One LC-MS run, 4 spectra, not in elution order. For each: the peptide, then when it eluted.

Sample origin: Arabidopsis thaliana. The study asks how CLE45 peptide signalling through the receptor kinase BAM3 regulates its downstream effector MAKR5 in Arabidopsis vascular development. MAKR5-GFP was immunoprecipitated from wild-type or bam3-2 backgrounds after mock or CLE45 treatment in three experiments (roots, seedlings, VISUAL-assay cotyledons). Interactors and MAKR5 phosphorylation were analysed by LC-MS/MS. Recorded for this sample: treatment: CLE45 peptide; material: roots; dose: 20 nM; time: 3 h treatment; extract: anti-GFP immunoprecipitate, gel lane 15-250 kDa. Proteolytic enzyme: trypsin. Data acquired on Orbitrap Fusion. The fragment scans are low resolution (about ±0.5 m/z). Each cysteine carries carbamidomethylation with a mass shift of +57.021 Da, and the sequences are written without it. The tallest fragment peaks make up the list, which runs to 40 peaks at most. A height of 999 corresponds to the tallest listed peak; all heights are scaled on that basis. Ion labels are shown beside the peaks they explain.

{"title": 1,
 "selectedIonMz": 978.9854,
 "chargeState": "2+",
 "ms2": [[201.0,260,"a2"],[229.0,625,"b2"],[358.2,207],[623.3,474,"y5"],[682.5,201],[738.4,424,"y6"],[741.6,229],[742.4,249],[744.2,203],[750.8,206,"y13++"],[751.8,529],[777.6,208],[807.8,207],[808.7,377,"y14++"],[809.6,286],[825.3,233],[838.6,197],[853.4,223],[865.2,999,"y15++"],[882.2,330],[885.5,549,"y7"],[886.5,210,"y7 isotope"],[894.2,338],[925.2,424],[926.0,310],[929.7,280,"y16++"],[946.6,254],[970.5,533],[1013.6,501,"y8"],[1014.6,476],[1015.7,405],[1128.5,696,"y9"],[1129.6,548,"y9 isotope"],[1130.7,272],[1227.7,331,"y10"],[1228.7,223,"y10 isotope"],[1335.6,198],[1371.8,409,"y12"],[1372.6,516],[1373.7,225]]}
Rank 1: VELDEGSVDKFDTSFLR
Probability: 99%
Competing matches: none close
Recorded at 48.4 min

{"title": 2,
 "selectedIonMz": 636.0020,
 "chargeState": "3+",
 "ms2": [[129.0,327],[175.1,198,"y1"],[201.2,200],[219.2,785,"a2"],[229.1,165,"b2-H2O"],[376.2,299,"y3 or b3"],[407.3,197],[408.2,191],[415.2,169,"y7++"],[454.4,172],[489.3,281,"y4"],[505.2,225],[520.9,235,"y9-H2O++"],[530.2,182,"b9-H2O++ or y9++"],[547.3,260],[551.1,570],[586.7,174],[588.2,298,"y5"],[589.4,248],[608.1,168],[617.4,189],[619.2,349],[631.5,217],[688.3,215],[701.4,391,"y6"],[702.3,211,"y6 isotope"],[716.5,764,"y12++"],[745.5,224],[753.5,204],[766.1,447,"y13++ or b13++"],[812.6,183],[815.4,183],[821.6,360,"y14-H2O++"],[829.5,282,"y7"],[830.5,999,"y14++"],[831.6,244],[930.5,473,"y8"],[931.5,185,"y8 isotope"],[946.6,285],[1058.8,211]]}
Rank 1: FVEVDEEQTKLVLSNR
Probability: 99%
Competing matches: none close
Recorded at 41.2 min

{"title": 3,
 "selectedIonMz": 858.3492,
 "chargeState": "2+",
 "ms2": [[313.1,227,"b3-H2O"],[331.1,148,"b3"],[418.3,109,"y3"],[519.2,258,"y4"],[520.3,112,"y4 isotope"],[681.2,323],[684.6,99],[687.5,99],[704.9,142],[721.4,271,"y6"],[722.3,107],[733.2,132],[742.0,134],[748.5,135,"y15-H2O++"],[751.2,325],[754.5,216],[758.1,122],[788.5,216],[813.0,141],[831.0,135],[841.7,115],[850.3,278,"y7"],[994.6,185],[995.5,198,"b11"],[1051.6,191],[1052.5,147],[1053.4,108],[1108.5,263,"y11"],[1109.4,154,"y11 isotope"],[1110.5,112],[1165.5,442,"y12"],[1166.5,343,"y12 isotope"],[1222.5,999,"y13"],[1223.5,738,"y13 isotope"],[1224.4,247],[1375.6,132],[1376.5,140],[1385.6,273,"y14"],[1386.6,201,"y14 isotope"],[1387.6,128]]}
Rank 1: DSQYGGGGGSESDTWGR
Probability: 99%
Competing matches: none close
Recorded at 31.2 min

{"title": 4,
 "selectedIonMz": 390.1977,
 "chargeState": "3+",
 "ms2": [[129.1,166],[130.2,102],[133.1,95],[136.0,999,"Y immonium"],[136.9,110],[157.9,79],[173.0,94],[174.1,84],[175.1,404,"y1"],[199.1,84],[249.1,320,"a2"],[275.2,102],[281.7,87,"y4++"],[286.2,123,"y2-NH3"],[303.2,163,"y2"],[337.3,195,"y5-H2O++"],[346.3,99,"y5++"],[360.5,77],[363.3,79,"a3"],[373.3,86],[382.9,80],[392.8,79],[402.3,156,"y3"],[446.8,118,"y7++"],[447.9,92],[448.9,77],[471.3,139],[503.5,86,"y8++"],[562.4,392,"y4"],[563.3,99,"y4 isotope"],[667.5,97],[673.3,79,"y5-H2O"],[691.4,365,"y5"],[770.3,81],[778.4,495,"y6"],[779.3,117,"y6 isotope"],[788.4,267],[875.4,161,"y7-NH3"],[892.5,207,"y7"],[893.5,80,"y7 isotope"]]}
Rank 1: YINSECVKR
Probability: 99%
Competing matches: none close
Recorded at 26.7 min